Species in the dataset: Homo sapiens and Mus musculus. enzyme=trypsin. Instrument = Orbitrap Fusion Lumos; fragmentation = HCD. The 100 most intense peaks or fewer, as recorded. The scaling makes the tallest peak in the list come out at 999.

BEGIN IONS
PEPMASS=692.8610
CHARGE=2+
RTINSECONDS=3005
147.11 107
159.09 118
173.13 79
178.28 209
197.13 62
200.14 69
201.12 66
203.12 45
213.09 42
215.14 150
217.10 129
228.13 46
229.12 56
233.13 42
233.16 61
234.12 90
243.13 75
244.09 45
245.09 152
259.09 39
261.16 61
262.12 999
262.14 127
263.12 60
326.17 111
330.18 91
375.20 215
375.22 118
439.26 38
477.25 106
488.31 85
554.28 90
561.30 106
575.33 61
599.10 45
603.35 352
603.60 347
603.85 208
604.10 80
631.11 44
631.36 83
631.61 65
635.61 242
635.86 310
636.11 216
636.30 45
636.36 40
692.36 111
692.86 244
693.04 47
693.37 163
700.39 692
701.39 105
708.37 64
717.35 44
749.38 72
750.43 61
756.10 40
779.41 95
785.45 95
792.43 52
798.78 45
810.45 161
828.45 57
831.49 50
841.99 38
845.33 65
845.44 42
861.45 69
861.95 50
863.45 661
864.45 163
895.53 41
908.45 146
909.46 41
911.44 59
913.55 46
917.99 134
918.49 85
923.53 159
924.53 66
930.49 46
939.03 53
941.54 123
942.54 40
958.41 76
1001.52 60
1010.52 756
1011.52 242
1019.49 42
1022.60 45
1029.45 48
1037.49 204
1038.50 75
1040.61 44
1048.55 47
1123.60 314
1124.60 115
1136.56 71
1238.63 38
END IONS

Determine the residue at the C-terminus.
It is lysine (K).

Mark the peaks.
  147.11 y(1)
  200.14 internal NI-CO
  201.12 internal DL-CO
  213.09 internal PD
  228.13 internal NI
  229.12 internal DL
  233.16 internal IF-CO
  234.12 a(2)
  245.09 b(2)-NH3
  261.16 internal IF
  262.12 b(2)
  262.14 y(2)
  263.12 b(2) 13C
  326.17 internal PDL
  375.20 b(3)
  375.22 y(3)
  439.26 internal PDLI
  488.31 y(4)
  554.28 internal PDLID
  692.86 p 2+
  693.37 p 2+ 13C
  700.39 y(6)
  701.39 y(6) 13C
  845.44 y(7)-H2O
  863.45 y(7)
  864.45 y(7) 13C

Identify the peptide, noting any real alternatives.
* FNIFYPDLIDK (confidence 0.99)
Probable second peptide in the scan: ELLGRTGTLVEEAFWIDK (3+), giving b(2) 243.13, y(4) 561.30, y(5) 708.37, y(6) 779.41, b(8) 828.45, y(7) 908.45, b(9) 941.54, y(8) 1037.49, b(10) 1040.61, y(9) 1136.56